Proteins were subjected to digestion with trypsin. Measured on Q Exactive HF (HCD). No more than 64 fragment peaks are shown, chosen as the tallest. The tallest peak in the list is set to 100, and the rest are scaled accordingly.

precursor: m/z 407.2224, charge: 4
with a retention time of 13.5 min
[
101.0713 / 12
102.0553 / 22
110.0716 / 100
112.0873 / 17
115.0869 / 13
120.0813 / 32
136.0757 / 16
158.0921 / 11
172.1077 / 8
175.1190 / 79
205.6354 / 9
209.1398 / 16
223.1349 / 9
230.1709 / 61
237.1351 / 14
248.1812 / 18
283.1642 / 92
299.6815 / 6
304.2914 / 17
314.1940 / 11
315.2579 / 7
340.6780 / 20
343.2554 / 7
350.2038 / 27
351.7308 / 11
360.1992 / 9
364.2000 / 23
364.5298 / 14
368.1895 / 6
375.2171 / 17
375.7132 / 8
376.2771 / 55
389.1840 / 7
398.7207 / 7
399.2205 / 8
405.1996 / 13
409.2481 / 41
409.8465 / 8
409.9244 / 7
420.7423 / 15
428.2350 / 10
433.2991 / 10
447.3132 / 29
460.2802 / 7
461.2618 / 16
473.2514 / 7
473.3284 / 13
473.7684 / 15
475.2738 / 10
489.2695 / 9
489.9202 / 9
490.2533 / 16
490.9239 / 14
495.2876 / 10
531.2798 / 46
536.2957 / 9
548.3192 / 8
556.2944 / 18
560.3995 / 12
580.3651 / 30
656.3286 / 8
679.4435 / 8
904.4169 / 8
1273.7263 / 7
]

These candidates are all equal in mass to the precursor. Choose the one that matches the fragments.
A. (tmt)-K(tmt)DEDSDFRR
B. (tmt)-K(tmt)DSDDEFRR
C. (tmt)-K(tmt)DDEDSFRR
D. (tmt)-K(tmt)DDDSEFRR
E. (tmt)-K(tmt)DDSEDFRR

The peptide is (tmt)-K(tmt)DDEDSFRR (C).

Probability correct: 99%
Identified fragments: imm(E) at 102.06; imm(R-NH3) at 112.09; imm(F) at 120.08; y1-NH3 at 158.09; y1 at 175.12; whole tag at 230.17; y4^2 at 283.16; y2-NH3 at 314.19; y5^2 at 340.68; b2^2 at 351.73; y6^2 at 405.20; b3^2 at 409.25; y3-H2O at 460.28; y3-NH3 at 461.26; b4^2 at 473.77; b5^2 at 531.28